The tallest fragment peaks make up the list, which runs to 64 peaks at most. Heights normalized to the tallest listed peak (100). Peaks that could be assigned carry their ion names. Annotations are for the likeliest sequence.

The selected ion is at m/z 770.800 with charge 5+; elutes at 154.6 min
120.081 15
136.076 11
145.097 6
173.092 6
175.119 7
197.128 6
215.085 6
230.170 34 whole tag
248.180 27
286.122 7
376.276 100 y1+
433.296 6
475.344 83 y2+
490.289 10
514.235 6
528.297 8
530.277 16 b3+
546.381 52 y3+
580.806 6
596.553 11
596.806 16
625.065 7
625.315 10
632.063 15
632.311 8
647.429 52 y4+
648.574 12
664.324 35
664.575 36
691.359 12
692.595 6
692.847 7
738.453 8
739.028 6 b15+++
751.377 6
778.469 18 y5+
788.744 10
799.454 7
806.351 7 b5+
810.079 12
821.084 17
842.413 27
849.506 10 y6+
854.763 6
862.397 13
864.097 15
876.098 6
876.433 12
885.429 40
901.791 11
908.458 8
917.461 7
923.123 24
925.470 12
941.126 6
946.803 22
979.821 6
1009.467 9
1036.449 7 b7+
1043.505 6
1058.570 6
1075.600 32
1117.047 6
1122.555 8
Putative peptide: (+229.16)-GQDM(+15.99)ETEAHQNK(+229.16)LEEM(+15.99)INELAVAMTAVK(+229.16), probability 0.90
Elemental formula: C154[13C]12H276N39[15N]3O55S3 | Monoisotopic mass: 3848.9567 Da | Explained intensity: 37% | Cleavages seen: 10 of 27 | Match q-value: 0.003 | Organism: Homo sapiens

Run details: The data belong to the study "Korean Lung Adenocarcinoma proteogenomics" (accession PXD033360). Source organism: Homo sapiens. Recorded for this sample: material: lung tissue; clinical group: never-smoker lung adenocarcinoma without EGFR or ALK alteration; extract: tryptic peptides, high-pH reversed-phase fraction, global proteome; fraction: 20. Protease for the digest: trypsin. Spectra were acquired by HCD fragmentation; the instrument was Q Exactive.